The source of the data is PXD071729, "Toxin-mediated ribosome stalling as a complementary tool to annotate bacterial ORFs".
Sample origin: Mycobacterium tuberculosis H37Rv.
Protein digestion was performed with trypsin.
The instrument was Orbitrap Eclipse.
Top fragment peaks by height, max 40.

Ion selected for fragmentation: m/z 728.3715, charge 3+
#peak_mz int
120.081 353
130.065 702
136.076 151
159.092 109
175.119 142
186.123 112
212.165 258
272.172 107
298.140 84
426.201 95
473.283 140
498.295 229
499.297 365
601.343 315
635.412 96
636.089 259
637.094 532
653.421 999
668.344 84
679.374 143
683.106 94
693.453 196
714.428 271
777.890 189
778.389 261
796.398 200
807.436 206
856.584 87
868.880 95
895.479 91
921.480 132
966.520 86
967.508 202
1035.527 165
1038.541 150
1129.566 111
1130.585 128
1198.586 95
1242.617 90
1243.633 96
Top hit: ENLDVTTVIYNNGAYDILR - highly likely
Mods: none
Elemental formula: C96H151N25O33
Precursor mass error: +0.9 ppm
Share of listed intensity explained: 15%
Organism: Mycobacterium tuberculosis
Observed mass: 2182.093 Da
Residues whose order the peaks leave open: E1-I9, G13-A14, Y15-L18
Fragment annotation:
immonium Y 136.076
y1 175.119
y5 679.374
y7 807.436
y8 921.480
b9-H2O 967.508
y9 1035.527
y10 1198.586